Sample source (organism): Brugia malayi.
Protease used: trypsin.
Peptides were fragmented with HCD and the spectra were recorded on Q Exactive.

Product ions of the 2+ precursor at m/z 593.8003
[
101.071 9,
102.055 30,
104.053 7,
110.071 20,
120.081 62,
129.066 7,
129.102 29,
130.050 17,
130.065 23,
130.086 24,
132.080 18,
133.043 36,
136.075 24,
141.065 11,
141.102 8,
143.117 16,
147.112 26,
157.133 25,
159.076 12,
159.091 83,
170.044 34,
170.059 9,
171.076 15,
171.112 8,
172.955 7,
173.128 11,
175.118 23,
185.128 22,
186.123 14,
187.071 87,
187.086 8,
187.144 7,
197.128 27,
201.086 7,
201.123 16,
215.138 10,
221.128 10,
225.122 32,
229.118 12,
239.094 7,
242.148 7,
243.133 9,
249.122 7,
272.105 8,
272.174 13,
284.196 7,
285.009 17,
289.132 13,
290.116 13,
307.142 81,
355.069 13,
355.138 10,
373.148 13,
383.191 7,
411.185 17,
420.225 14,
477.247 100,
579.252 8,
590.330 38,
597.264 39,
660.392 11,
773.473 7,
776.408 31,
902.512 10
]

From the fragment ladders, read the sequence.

The uncharged mass of the precursor at m/z 593.8003 (2+) is 1185.586 Da.

y ladder, read from the C-terminal end, beginning with water plus a proton (19.018):
y1 147.112: +128.094 = K
y2 307.142: +160.030 = C(+57.02)
y3 420.225: +113.083 = L/I
y4 477.247: +57.022 = G
y5 590.330: +113.083 = L/I
y6 776.408: +186.078 = W
How far from the last y ion to MH+? 410.19 = unidentified residues

b ladder, starting at 1.007 for a proton, read from the N-terminus:
b? 225.122: +224.115 = unidentified residues
b? 411.185: +186.063 = maybe W, or A + D, or E + G; order not shown
b? 597.264: +186.079 = W

These singly charged ions give only part of the sequence: {224.115}{186.063}WLGLC(cam)K. L = Leu or Ile.

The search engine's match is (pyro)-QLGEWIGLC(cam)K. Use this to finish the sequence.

- (pyro)-QL: calculated 224.116, observed 224.115
- GE: calculated 186.064, observed 186.063
Peptide mass: 1185.585 Da (calculated).

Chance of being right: 0.99
Ion assignments:
- 147.112: y1
- 307.142: y2
- 420.225: y3
- 477.247: y4
- 590.330: y5
- 776.408: y6
- 225.122: b2
- 411.185: b4
- 597.264: b5
- 129.102: y1-H2O
- 130.086: y1-NH3
- 289.132: y2-H2O
- 290.116: y2-NH3
- 579.252: b5-H2O
- 197.128: a2
- 383.191: a4
- 284.196: int(IGL)
- 355.138: int(GEW-H2O)
- 373.148: int(GEW)
- 101.071: Q immonium
- 102.055: E immonium
- 133.043: C(cam) immonium
- 159.091: W immonium